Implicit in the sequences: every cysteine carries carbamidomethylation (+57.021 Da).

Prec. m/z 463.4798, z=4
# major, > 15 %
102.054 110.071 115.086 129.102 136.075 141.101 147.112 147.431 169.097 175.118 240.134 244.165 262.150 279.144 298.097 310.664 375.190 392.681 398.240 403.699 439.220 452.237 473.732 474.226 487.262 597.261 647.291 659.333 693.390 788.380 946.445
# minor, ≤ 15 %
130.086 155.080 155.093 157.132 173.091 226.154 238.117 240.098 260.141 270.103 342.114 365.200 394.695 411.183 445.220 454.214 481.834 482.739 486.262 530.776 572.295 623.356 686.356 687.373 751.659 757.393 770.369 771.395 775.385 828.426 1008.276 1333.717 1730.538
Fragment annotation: E immonium 102.054, H immonium 110.071, y1-H2O 129.102, y1-NH3 130.086, y1 147.112, y2-H2O 226.154, y2 244.165, b6++ 310.664, b3 365.200, b7++ 375.190, y8++ 394.695, y4 398.240, b8++ 403.699, b9++ 439.220, b4 452.237, b10-H2O++ 473.732, b10-NH3++ 474.226, b10++ 482.739, y6 572.295, y7 659.333, y8-H2O 770.369, y8 788.380, b10-H2O 946.445
Candidates, best first:
- RAHSPAEGASVESSSPGPK: 99%
Modified residues: none | Precursor error: -0.9 ppm | Backbone bonds with an ion: 13 of 18

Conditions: Conditions of this sample: run type: standard. For these spectra the fragmentation method was HCD. The peptides are synthetic standards.